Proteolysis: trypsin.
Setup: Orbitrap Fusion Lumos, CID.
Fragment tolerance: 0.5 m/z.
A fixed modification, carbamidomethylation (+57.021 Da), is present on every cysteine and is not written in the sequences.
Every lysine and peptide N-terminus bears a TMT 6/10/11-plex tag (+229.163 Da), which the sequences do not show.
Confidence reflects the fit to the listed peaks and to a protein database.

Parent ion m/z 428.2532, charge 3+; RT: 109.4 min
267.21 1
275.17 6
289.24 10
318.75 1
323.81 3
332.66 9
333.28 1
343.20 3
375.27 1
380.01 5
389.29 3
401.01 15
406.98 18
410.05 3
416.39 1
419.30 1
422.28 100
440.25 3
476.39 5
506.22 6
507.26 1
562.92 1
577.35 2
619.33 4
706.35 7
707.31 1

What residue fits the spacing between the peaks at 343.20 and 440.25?
Taking the difference yields 97.05, in agreement with proline (P), residue mass 97.05.

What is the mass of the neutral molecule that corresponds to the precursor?
Applying (m/z − 1.00728) × 3 yields 1281.738 Da.

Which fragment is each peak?
289.24 = b3++; 323.81 = b4-H2O++; 332.66 = b4++; 343.20 = b1; 389.29 = b5++; 440.25 = b2; 506.22 = y4; 507.26 = y4 isotope; 577.35 = b3; 619.33 = y5; 706.35 = y6; 707.31 = y6 isotope

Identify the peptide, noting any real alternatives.
LPHSLAM(+15.99)IR
Posterior probability: 99%

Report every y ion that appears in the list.
y4, y5 and y6.

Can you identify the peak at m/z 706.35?
m/z 706.35, ion y6, the last 6 residues (SLAMIR), charge 1+.

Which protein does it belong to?
Peroxisomal bifunctional enzyme (Ehhadh, P07896), residues 7 to 15.